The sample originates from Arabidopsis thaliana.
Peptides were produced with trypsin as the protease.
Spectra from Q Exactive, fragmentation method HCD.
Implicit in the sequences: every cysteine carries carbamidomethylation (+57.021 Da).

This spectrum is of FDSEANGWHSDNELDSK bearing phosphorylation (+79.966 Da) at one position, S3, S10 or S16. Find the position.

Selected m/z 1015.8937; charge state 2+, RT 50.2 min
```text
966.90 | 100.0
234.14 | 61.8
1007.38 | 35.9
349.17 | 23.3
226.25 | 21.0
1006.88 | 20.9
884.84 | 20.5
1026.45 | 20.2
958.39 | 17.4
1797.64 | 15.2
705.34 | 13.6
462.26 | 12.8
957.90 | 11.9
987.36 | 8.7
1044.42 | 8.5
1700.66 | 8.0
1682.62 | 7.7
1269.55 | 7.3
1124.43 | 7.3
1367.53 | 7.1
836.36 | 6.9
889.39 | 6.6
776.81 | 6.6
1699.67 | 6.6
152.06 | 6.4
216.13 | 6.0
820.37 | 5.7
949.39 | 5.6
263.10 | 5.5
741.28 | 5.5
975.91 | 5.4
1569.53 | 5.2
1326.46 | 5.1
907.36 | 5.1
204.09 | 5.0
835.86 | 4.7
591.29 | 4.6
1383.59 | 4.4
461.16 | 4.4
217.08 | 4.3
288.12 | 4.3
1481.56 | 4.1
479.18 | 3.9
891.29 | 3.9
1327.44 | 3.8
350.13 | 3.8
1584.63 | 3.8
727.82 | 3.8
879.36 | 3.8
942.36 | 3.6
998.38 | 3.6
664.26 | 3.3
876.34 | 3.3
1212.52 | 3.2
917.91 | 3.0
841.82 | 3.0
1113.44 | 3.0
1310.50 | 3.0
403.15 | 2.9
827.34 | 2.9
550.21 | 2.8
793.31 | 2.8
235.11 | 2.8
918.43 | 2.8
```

y2+ at 234.14, y3+ at 349.17 and b15+ at 1797.64: consistent with S10, not with S16. The evidence from y8+ at 987.36, b9+ at 1044.42 and y9+ at 1124.43 fits S10 and not S3. The site of modification is S10; the peptide is FDSEANGWHS(ph)DNELDSK.

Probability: 0.99
Fragment annotation: y2-H2O+ 216.13 | int SE 217.08 | y2+ 234.14 | a2+ 235.11 | b2+ 263.10 | int SEA 288.12 | y3+ 349.17 | b3+ 350.13 | int DSEA 403.15 | b4-H2O+ 461.16 | y4+ 462.26 | b4+ 479.18 | b5+ 550.21 | y5+ 591.29 | b6+ 664.26 | y6+ 705.34 | y13-H3PO4++ 727.82 | y12++ 741.28 | y13++ 776.81 | y7+ 820.37 | y15-H3PO4++ 835.86 | y15-H3PO4++ isotope 836.36 | y15-NH3++ 876.34 | a8+ 879.36 | y15++ 884.84 | y8-H3PO4+ 889.39 | b8+ 907.36 | y16++ 942.36 | precursor-H3PO4++ 966.90 | y8+ 987.36 | precursor-H2O++ 1006.88 | precursor-NH3++ 1007.38 | y9-H3PO4+ 1026.45 | b9+ 1044.42 | b10-H3PO4+ 1113.44 | y9+ 1124.43 | y10-H3PO4+ 1212.52 | y11-H3PO4+ 1269.55 | y10+ 1310.50 | y11+ 1367.53 | y12-H3PO4+ 1383.59 | y12+ 1481.56 | b13+ 1569.53 | b14-H3PO4+ 1584.63 | b14+ 1682.62 | b15-H3PO4+ 1699.67 | b15+ 1797.64